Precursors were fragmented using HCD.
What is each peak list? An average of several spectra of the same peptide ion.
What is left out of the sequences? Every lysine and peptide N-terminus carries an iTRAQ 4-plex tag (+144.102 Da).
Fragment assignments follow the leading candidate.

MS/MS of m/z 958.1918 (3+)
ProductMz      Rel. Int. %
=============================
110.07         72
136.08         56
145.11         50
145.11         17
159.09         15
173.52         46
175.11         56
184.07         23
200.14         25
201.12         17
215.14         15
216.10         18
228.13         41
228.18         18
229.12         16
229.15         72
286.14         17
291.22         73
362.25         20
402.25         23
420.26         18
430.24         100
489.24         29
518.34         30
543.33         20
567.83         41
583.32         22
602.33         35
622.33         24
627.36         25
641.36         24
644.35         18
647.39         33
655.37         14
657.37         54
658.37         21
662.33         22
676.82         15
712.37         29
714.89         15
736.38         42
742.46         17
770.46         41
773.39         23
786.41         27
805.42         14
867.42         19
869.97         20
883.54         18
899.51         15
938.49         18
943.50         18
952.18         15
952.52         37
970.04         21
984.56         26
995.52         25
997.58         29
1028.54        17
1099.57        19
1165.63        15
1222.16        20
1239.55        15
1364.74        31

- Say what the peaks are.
  110.07: imm H; 136.08: imm Y; 145.11: cleaved tag; 200.14: int. IN-28; 201.12: int. DI-28; 228.13: int. IN; 229.12: int. DI; 286.14: int. GDI; 291.22: y1; 402.25: a3; 420.26: y2; 430.24: b3; 543.33: b4; 567.83: b9(2+); 583.32: y3; 641.36: b10(2+); 657.37: b5; 658.37: b5 13C; 712.37: y4; 714.89: b11(2+); 742.46: a6; 770.46: b6; 869.97: y11(2+); 883.54: b7; 938.49: y12(2+); 952.18: precursor-18(3+); 952.52: precursor-17(3+); 984.56: y5; 995.52: y13(2+); 997.58: b8; 1165.63: y16(2+); 1222.16: y17(2+)

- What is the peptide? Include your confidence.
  {"LGDINLLNHFFFEALKEYEK": "99%"}

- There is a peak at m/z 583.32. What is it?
  The ion y3 accounts for m/z 583.32: the last 3 residues (YEK), charge 1+.

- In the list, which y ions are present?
  y1, y2, y3, y4, y5, y11, y12, y13, y16 and y17.

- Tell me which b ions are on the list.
  b3, b4, b5, b6, b7, b8, b9, b10 and b11.